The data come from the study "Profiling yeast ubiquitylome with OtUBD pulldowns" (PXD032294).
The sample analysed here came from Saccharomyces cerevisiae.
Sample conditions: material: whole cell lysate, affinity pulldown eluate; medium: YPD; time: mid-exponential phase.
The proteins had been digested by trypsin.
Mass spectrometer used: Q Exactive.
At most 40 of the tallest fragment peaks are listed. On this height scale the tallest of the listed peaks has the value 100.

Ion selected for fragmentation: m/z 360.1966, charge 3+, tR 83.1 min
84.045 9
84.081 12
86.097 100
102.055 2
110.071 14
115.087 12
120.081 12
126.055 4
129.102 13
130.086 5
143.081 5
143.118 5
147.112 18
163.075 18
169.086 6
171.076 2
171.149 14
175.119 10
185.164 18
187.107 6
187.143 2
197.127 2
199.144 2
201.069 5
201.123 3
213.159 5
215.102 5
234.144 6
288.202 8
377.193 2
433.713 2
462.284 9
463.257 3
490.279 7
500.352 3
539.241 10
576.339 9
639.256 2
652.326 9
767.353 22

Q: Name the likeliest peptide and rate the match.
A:
1) IVVDLSC(mmts)RK: 0.99

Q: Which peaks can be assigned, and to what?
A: 147.112 y1; 539.241 y4; 652.326 y5; 767.353 y6; 433.713 y7++; 213.159 b2; 129.102 y1-H2O; 130.086 y1-NH3; 185.164 a2; 171.149 internal VV-CO; 187.107 internal VD-CO; 199.144 internal VV; 201.123 internal LS; 215.102 internal VD; 84.081 imm K-NH3; 86.097 imm L/I

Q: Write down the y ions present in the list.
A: y1, y4, y5, y6 and y7.

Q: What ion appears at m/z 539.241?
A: The peak at m/z 539.241 is assigned to y4, which represents the last 4 residues (SCRK), charge 1+.